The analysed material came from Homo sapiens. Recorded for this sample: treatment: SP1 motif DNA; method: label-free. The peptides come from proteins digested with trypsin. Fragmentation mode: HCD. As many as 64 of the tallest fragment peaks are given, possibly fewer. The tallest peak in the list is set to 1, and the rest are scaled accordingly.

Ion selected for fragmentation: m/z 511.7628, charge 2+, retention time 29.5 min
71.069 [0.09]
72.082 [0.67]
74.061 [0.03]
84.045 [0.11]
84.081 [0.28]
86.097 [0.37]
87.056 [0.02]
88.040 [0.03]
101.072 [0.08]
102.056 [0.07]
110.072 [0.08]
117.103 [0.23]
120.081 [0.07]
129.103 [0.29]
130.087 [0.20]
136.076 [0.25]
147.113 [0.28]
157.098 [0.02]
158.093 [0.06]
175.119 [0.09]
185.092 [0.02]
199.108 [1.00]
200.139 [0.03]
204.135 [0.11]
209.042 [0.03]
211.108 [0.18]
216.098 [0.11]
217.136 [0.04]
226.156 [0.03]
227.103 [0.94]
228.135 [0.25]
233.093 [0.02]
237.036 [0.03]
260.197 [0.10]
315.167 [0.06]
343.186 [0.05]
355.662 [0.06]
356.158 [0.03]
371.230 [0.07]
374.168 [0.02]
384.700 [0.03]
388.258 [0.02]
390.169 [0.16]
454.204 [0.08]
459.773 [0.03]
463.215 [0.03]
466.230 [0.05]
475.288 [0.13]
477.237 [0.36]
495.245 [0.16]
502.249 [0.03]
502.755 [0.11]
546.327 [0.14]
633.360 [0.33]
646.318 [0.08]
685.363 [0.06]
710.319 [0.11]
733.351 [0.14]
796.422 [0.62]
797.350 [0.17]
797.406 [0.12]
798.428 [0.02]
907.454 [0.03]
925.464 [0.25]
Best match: PEYSASQLK 99%
Molecular formula: C45H71N11O16
Error: +3.0 ppm
Bonds covered: 8 of 8
Protein match: Poly [ADP-ribose] polymerase 1 (PARP1, P09874)
Residues: 174-182
Species: Homo sapiens
Order not fixed by the main ion series: none
Peak annotations: 199.11 a2; 227.10 b2; 796.42 y7; 86.10 imm(L/I); 633.36 y6; 129.10 y1-H2O; 84.08 imm(K-NH3); 147.11 y1; 136.08 imm(Y); 925.46 y8; 130.09 y1-NH3; 390.17 b3; 546.33 y5; 475.29 y4; 84.05 imm(E-H2O); 502.76 prec-H2O^2+; 216.10 internal SQ; 260.20 y2; 101.07 imm(Q); 102.06 imm(E); 371.23 y3-NH3; 907.45 y8-H2O; 388.26 y3; 374.17 internal SASQ
Looks chimeric with: VQSPM[+15.9949]FDGK/2 at m/z 512.74, with 204.14 y2; 228.14 b2; 315.17 b3; 466.23 y4; 710.32 y6; 797.35 y7